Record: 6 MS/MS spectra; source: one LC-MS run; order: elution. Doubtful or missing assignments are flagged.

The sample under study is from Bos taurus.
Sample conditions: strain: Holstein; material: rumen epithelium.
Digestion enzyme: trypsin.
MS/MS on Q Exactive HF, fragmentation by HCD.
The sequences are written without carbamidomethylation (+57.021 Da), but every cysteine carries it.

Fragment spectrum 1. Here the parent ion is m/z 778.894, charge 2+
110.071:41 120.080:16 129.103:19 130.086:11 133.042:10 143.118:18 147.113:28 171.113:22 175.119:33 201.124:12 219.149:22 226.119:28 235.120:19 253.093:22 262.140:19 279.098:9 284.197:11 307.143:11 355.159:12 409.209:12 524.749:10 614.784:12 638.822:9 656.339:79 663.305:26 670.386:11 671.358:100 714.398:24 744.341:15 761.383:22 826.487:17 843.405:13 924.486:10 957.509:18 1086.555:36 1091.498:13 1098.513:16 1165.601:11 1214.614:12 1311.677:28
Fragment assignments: 147.113 = y1 +K; 714.398 = y6; 1165.601 = y10; 279.098 = b2 +DY; 744.341 = b6; 843.405 = b7 +V; 129.103 = y1-H2O; 130.086 = y1-NH3; 924.486 = y8-NH3; 110.071 = imm H; 120.080 = imm F
Top hit: DYLSHQVPVSFHK (fairly high)
Share of listed intensity explained: 23%
Observed mass: 1555.773 Da

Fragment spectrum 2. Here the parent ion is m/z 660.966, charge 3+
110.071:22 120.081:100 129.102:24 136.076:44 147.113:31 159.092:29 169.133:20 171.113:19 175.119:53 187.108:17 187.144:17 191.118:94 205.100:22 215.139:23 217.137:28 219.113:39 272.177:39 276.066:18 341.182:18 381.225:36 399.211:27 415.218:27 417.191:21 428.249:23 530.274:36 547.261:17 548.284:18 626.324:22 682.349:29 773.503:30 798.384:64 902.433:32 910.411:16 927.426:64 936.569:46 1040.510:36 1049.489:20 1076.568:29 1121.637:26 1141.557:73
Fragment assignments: 175.119 = y1 +R; 399.211 = y3 +SH; 798.384 = y7; 927.426 = y8 +E; 1040.510 = y9 +L; 1141.557 = y10 +T; 219.113 = b2 +AF; 191.118 = a2; 187.108 = VS internal; 187.144 = IT-CO internal; 215.139 = IT internal; 276.066 = DC internal; 110.071 = imm H; 120.081 = imm F
Top hit: AFTMDCITLEGDQVSHR selected as M+1 (fairly high)
Share of listed intensity explained: 48%
Observed mass: 1979.876 Da (M+1 peak)

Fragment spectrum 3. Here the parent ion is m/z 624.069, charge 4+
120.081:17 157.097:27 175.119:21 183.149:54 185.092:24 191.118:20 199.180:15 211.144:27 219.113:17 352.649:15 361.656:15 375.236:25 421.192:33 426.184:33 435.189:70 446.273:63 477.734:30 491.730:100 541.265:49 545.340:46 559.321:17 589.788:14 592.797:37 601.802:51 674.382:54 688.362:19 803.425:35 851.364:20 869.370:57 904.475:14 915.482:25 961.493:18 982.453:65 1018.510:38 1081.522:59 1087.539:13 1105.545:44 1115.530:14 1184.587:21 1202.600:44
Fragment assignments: 175.119 = y1 +R; 375.236 = y3 +TV; 446.273 = y4 +A; 545.340 = y5 +V; 674.382 = y6 +E; 803.425 = y7 +E; 904.475 = y8 +T; 961.493 = y9 +G; 1018.510 = y10 +G; 1105.545 = y11 +S; 1202.600 = y12 +P; 601.802 = y12²⁺; 361.656 = b6²⁺; 869.370 = b7 +F; 435.189 = b7²⁺; 982.453 = b8 +L; 491.730 = b8²⁺; 1081.522 = b9 +V; 541.265 = b9²⁺; 589.788 = b10²⁺ +P; 1087.539 = y11-H2O; 1184.587 = y12-H2O; 592.797 = y12-H2O²⁺; 352.649 = b6-H2O²⁺; 851.364 = b7-H2O; 426.184 = b7-H2O²⁺; 157.097 = PS-CO internal; 183.149 = PL-CO internal; 185.092 = PS internal; 211.144 = PL internal; 120.081 = imm F
Top hit: HLHCSSFLVPLPSGGTEEVATVR (high)
Share of listed intensity explained: 86%
Observed mass: 2492.247 Da

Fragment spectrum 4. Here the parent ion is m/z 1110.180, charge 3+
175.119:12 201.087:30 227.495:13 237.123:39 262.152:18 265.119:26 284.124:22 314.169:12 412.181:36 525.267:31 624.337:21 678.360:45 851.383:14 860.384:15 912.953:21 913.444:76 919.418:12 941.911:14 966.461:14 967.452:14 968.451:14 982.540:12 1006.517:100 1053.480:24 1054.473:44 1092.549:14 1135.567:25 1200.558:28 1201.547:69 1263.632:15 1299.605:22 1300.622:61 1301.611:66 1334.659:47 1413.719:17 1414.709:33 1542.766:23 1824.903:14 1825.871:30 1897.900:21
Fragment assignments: 1006.517 = y9; 1135.567 = y10 +E; 1263.632 = y11 +Q; 1334.659 = y12 +A; 1200.558 = y22²⁺; 201.087 = b2 +AE; 314.169 = b3 +I; 1201.547 = b22-H2O²⁺; 284.124 = EPG internal; 412.181 = QEPG internal
Top hit: AEITFDDHKNGSCGVSYIAQEPGNYEVSIK (low)
Observed mass: 3327.518 Da

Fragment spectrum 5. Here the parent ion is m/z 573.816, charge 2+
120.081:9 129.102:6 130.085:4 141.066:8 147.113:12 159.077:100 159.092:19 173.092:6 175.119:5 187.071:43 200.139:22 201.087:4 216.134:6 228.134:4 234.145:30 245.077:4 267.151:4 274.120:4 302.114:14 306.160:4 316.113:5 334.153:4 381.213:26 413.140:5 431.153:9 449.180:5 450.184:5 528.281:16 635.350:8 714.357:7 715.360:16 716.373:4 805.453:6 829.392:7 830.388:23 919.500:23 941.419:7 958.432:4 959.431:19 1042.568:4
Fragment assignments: 175.119 = y1 +R; 635.350 = y5; 805.453 = y7 +GI; 919.500 = y8 +N; 228.134 = b2 +NI; 200.139 = a2; 120.081 = imm F
Top hit: NINGIIEAFR (fairly high)
Share of listed intensity explained: 15%
Observed mass: 1145.617 Da
Probable co-eluting peptide: DAEDWFFSK (2+, m/z 572.75): 147.113 = y1; 187.071 = b2; 234.145 = y2; 316.113 = b3; 381.213 = y3; 528.281 = y4; 714.357 = y5; 829.392 = y6; 958.432 = y7

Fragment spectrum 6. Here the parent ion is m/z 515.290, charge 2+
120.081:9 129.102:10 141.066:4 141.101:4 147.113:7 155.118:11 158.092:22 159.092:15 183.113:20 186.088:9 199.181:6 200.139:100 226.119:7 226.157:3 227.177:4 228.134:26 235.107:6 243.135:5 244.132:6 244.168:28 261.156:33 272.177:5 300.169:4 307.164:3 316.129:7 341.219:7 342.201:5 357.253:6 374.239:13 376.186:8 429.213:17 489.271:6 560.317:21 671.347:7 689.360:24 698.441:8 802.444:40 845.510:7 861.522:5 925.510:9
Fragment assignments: 147.113 = y1 +K; 261.156 = y2 +N; 374.239 = y3 +L; 560.317 = y4 +W; 689.360 = y5 +E; 802.444 = y6 +L; 228.134 = b2 +NL; 341.219 = b3 +L; 129.102 = y1-H2O; 244.132 = y2-NH3; 671.347 = y5-H2O; 200.139 = a2; 199.181 = LL-CO internal; 227.177 = LL internal; 243.135 = LE internal; 272.177 = WL-CO internal; 300.169 = WL internal; 316.129 = EW internal; 429.213 = LEW internal; 159.092 = imm W
Top hit: NLLEWLNK (high)
Share of listed intensity explained: 66%
Observed mass: 1028.565 Da